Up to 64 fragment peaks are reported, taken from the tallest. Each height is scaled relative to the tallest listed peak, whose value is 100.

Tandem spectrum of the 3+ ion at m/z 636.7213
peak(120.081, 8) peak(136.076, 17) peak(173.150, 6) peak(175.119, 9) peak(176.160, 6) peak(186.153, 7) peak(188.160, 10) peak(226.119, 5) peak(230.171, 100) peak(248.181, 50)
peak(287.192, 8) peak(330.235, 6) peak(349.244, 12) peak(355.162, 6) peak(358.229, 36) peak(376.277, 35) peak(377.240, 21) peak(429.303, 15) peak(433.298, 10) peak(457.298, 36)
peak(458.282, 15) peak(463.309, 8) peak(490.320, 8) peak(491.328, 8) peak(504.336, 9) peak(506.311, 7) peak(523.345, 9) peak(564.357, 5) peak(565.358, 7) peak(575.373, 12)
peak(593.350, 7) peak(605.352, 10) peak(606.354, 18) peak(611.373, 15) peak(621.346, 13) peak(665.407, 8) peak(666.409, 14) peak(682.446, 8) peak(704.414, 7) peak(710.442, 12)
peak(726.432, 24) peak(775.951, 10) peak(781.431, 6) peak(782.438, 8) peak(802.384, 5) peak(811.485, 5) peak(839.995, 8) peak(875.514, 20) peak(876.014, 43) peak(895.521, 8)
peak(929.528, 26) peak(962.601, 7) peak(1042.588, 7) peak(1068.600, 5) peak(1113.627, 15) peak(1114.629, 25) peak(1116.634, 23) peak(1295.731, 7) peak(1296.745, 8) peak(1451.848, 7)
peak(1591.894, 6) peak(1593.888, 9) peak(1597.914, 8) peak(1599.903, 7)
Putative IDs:
#1 [+229.1629]-GAVPGVLRPQEAAGK[+229.1629] (near certain)
Mods: a TMT 6/10/11-plex tag on the N-terminus and a TMT 6/10/11-plex tag on K15 | Formula: C79[13C]8H148N22[15N]2O23 | Mass error: +3.3 ppm | Share of listed intensity explained: 44%
Fragment annotation: 230.171 [whole tag], 287.192 [b_1], 330.235 [a_2], 355.162 [int. PQE], 358.229 [b_2], 376.277 [y_1], 429.303 [a_3], 433.298 [y_2], 457.298 [b_3], 490.320 [b_8++], 504.336 [y_3], 575.373 [y_4], 611.373 [b_5], 682.446 [a_6], 704.414 [y_5], 710.442 [b_6], 726.432 [y_12++], 811.485 [y_14++], 929.528 [y_7], 962.601 [b_8-NH3], 1068.600 [y_8-NH3], 1451.848 [y_12]

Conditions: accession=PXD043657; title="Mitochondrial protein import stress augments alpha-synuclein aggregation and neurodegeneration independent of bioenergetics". In terms of species, the sample is from Mus musculus. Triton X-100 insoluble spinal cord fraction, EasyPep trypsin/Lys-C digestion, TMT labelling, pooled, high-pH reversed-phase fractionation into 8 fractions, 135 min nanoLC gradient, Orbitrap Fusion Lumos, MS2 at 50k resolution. The sample: material: spinal cord, Triton X-100 insoluble fraction; extract: 0.5% Triton X-100 insoluble fraction. Peptides were generated by digestion with trypsin. The spectra were recorded on Orbitrap Fusion Lumos.